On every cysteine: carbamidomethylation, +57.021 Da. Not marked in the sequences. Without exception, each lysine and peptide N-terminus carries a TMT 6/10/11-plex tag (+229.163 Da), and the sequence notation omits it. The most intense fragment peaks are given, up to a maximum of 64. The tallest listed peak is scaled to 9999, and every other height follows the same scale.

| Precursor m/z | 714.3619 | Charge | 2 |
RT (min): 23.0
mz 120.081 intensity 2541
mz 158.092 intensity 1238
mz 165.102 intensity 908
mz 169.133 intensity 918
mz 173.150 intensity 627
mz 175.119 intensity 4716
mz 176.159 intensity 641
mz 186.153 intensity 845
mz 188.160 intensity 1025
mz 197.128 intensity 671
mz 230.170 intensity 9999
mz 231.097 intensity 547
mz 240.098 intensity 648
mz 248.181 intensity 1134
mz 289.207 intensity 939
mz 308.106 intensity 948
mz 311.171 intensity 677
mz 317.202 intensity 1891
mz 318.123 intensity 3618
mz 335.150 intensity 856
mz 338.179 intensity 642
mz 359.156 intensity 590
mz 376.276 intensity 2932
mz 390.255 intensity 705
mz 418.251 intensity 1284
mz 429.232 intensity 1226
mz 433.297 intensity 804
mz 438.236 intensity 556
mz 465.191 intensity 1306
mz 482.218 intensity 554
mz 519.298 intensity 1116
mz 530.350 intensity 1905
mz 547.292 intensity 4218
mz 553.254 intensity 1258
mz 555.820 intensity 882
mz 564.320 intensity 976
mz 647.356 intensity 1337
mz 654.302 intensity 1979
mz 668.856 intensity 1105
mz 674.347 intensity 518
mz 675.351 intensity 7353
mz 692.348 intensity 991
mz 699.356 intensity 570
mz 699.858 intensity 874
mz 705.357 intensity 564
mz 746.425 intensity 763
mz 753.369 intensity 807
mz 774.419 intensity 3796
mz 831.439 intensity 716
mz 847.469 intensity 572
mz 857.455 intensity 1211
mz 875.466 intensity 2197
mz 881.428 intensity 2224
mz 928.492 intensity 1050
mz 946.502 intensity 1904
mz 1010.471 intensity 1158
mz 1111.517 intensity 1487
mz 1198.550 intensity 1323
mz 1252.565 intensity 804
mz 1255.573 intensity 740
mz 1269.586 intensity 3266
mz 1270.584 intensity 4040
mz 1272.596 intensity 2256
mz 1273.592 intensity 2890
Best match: STEQVTAFCR - 99%
Molecular formula: C57[13C]4H99N16[15N]O20S
Calculated monoisotopic mass: 1426.7078 Da
Precursor error: +1.0 ppm
Cleavages seen: 9 of 9
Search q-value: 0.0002
Species: Rattus norvegicus
Order not fixed by the main ion series: none
Peak assignments: 120.081 (imm(F)), 158.092 (y1-NH3), 175.119 (y1), 230.170 (whole tag), 231.097 (int. TE), 289.207 (a1), 308.106 (int. FC), 317.202 (b1), 318.123 (y2-NH3), 335.150 (y2), 359.156 (int. TEQ), 390.255 (a2), 418.251 (b2), 465.191 (y3-NH3), 482.218 (y3), 519.298 (a3), 547.292 (b3), 553.254 (y4), 647.356 (a4), 654.302 (y5), 675.351 (b4), 705.357 (p-H2O(2+)), 746.425 (a5), 753.369 (y6), 774.419 (b5), 847.469 (a6), 857.455 (b6-H2O), 875.466 (b6), 881.428 (y7), 928.492 (b7-H2O), 946.502 (b7), 1010.471 (y8), 1111.517 (y9)

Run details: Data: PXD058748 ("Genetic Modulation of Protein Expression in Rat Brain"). Species sampled: Rattus norvegicus. Sample details: material: whole brain. Enzyme used for proteolysis: trypsin. MS instrument: Orbitrap Fusion | fragmentation: HCD.